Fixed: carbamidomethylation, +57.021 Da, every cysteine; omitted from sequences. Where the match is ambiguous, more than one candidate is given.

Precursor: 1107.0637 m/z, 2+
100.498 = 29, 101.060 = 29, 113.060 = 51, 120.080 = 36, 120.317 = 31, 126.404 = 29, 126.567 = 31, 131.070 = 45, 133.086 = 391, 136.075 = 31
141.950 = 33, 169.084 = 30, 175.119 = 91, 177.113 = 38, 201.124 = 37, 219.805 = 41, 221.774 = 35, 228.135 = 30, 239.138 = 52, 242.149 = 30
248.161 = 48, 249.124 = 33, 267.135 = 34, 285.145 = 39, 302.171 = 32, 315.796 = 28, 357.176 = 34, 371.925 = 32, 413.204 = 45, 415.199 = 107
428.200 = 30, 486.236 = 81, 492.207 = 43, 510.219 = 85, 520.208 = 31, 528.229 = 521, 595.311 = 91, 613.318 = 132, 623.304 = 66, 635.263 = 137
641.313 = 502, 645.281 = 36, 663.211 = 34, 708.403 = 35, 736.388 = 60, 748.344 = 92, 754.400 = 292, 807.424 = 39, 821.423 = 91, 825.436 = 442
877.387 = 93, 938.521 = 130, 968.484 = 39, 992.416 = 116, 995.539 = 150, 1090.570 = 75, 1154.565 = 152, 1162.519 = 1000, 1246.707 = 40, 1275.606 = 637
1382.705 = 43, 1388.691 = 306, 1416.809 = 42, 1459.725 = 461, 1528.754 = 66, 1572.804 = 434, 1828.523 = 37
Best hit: [Acetyl]-ELQDIIAILGLDELSEEDR - 90%
Mods: acetylation on the N-terminus; Monoisotopic mass: 2212.1111 Da; Precursor mass error: +0.8 ppm; Share of listed intensity explained: 71%; Precursor neutral mass: 2212.113 Da
Labelled peaks: 1162.519 is y10, 1275.606 is y11, 528.229 is b4, 641.313 is b5, 1459.725 is y13, 825.436 is b7, 1572.804 is y14, 1388.691 is y12, 754.400 is b6, 635.263 is y5, 613.318 is a5, 938.521 is b8, 992.416 is y8, 877.387 is y7, 748.344 is y6, 175.119 is y1, 510.219 is b4-18, 623.304 is b5-18, 736.388 is b6-18, 413.204 is b3, 807.424 is b7-18, 285.145 is b2, 201.124 is internal LS, 267.135 is b2-18, 357.176 is internal LQD, 242.149 is internal LQ

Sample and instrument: Organism(s): Nicotiana benthamiana. Sample details: material: leaf nuclear fractions and isolated Cajal bodies; extract: fluorescence-activated sorted nuclei and particles, crosslink reversed; method: label-free, Orbitrap Exploris 480, top20 HCD; pooled peak list. Digestion of the proteins employed trypsin. Fragment peaks have been charge-reduced to 1+ wherever their charge could be determined.